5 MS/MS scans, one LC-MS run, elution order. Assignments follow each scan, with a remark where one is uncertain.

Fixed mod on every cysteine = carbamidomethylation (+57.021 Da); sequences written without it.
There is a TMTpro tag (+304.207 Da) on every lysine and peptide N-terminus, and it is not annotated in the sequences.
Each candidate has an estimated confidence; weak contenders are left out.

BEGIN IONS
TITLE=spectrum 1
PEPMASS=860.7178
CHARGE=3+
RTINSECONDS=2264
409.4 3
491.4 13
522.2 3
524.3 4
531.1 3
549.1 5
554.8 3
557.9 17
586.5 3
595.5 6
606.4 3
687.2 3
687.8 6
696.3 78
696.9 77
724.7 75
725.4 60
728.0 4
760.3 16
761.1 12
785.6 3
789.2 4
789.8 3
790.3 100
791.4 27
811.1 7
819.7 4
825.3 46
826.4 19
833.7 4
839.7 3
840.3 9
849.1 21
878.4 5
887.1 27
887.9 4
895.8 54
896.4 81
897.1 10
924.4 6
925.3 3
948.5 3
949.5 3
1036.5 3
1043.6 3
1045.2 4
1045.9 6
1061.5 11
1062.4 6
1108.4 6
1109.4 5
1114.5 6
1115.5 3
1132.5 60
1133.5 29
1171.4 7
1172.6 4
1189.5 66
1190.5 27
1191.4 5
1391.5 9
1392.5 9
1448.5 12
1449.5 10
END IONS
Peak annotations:
y4 524.3
y7 +GDE 825.3
y8 +V 924.4
y10 +PS 1108.4
y10(2+) 554.8
y13 +P(+15.99)P(+15.99)G 1391.5
y13(2+) 696.3
y14 +G 1448.5
y14(2+) 724.7
y15(2+) +A 760.3
y18(2+) +P(+15.99)GT 896.4
b2 +GE 491.4
b5 +P(+15.99)GE 790.3
b8 +P(+15.99)GT 1061.5
b9 +A 1132.5
b10 +G 1189.5
b16(2+) 878.4
y18-H2O(2+) 887.1
y21-H2O(2+) 1036.5
b9-H2O 1114.5
b13-H2O(2+) 728.0
b5+i 791.4
y7+i 826.4
y8+i 925.3
b8+i 1062.4
y10+i 1109.4
b9-H2O+i 1115.5
b9+i 1133.5
b10+i 1190.5
y13+i 1392.5
y14+i 1449.5
Top hit: GEP(+15.99)GEP(+15.99)GTAGP(+15.99)P(+15.99)GPSVGDEDSM(+15.99)R, probability 70%
Measured neutral mass: 2579.132 Da

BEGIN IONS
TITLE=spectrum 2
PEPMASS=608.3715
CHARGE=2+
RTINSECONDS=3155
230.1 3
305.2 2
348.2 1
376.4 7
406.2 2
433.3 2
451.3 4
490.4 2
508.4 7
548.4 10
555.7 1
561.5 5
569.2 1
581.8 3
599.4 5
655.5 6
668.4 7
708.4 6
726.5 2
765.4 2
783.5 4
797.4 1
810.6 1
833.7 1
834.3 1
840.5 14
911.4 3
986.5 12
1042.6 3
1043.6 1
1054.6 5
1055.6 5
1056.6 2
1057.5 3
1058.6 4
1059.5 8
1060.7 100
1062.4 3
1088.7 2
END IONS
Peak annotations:
y1 +K 451.3
y2 +G 508.4
y3 +F 655.5
y4 +A 726.5
y5 +G 783.5
b4 561.5
b5 +F 708.4
b6 +G 765.4
precursor-H2O(2+) 599.4
Top hit: GAGAFGK, probability 80%
Measured neutral mass: 1214.728 Da

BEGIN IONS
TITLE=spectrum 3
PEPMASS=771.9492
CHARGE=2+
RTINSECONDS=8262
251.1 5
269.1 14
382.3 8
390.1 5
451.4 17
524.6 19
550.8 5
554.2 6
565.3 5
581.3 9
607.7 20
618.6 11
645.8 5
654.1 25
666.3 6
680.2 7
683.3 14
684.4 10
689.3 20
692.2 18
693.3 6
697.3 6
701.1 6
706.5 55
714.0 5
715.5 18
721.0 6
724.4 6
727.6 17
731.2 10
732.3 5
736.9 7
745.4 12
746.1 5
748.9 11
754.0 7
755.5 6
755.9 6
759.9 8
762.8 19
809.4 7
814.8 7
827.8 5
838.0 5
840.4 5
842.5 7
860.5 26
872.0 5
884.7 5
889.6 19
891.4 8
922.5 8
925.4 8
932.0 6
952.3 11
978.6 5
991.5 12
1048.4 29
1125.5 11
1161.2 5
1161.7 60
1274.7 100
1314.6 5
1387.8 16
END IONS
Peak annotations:
y2 +HL 269.1
y3 +L 382.3
y6 +MGL 683.3
y8 +LE 925.4
y10 +AE 1125.5
b4 731.2
b5 +E 860.5
b6 +M 991.5
b7 +G 1048.4
b8 +L 1161.7
b9 +L 1274.7
b10(2+) +H 706.5
y2-H2O 251.1
b5-H2O 842.5
precursor-H2O(2+) 762.8
b4+i 732.3
Top hit: IAELEMGLLHL, probability 99%
Mods: only the fixed ones
Matched intensity: 47%
Measured neutral mass: 1541.884 Da

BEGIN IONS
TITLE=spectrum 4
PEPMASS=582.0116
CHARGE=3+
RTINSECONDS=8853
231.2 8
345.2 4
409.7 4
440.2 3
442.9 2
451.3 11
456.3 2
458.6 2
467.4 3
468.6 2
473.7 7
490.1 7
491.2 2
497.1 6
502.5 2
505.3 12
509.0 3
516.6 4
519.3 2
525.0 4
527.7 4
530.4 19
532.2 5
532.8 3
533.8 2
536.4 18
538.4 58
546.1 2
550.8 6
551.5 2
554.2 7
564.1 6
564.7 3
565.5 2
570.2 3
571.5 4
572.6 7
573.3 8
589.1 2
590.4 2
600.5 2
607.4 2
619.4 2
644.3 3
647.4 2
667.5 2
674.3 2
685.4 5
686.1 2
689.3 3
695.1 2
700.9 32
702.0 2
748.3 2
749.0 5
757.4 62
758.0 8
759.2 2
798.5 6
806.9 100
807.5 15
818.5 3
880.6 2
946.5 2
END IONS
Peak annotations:
y2 +VI 231.2
y6 685.4
y7 +L 798.5
b4 689.3
b5 +E 818.5
b6 +Q 946.5
b7(2+) +L 530.4
b10(2+) +NNI 700.9
b11(2+) +L 757.4
b12(2+) +V 806.9
a2 505.3
Top hit: IDGVEQLNNILVI, probability 90%
Mods: only the fixed ones
Matched intensity: 48%
Measured neutral mass: 1743.013 Da

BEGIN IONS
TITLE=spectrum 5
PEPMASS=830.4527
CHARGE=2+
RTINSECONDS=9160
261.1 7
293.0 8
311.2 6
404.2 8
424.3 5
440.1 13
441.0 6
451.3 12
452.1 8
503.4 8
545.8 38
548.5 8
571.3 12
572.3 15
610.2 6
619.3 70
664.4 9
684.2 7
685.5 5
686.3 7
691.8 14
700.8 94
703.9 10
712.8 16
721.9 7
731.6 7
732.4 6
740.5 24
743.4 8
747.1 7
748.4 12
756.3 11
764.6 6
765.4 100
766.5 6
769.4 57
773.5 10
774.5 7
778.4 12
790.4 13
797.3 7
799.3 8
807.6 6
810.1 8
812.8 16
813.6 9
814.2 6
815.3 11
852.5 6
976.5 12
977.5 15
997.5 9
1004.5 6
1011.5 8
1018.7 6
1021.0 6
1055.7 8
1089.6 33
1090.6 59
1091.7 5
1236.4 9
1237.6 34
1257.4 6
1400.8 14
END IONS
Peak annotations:
y2 +EL 261.1
y3 +Y 424.3
y4 +F 571.3
y5 +I 684.2
b1 +V 404.2
b2 +V 503.4
b5 +EGT 790.4
b6 +W 976.5
b7 +I 1089.6
b8 +F 1236.4
y6-H2O 852.5
Top hit: VVEGTWIFYEL, probability 90%
Mods: only the fixed ones
Matched intensity: 12%
Measured neutral mass: 1658.891 Da

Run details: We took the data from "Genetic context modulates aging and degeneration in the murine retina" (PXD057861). Source organism: Mus musculus. Sample details: material: retina; mixed conditions: nine mouse strains at 4, 12 and 18 months, both sexes, plus pooled carrier channel. The protein sample was treated with trypsin for digestion. Instrument used: Orbitrap Eclipse. Fragmentation used: CID. Low-resolution MS/MS; allow 0.5 m/z on fragment masses.